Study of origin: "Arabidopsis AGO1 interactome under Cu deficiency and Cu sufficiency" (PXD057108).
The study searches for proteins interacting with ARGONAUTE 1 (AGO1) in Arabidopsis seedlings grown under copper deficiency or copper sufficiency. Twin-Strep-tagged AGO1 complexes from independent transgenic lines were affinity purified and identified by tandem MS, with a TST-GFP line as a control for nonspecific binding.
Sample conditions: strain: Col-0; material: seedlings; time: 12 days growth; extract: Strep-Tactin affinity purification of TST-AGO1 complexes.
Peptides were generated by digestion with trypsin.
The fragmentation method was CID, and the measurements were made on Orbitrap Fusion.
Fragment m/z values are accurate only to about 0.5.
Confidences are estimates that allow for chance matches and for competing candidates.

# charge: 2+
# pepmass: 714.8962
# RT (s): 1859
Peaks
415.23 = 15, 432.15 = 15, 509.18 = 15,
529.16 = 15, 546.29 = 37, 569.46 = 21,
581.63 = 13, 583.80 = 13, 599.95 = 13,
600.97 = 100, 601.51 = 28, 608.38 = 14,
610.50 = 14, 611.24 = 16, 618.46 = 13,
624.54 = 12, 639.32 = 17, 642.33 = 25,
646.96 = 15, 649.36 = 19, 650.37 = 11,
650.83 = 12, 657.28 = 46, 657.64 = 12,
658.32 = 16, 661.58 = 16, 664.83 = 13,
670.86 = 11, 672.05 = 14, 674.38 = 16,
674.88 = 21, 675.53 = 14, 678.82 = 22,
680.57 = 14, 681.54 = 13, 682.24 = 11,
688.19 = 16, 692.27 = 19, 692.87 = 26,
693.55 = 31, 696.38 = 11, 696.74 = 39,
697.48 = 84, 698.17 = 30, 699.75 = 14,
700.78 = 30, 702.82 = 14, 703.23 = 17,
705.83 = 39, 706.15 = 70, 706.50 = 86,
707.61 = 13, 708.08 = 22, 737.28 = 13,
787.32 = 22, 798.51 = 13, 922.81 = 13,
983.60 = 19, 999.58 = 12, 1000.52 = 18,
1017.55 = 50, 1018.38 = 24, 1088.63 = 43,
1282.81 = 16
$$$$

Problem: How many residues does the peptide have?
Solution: The peptide has 14 residues.

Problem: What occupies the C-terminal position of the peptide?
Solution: The residue is lysine (K).

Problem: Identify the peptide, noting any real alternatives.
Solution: GAVLATELKNNGNK 99%

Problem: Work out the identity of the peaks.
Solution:
- 706.15: p-H2O²⁺
- 1017.55: y9
- 1088.63: y10
- 546.29: y5
- 601.51: y11²⁺
- 642.33: b7
- 1018.38: y9 M+1
- 787.32: y7
- 1000.52: y9-NH3
- 674.38: y6
- 1282.81: b13 or y12-H2O
- 432.15: y4
- 415.23: y4-NH3
- 650.83: y12²⁺
- 999.58: y9-H2O

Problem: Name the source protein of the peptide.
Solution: Eukaryotic translation initiation factor 3 subunit D (TIF3D1, P56820), residues 437 to 450 (not unique: other genes encoding it, 2).

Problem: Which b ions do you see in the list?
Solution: b7.

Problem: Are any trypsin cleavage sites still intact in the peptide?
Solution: 1: after K9.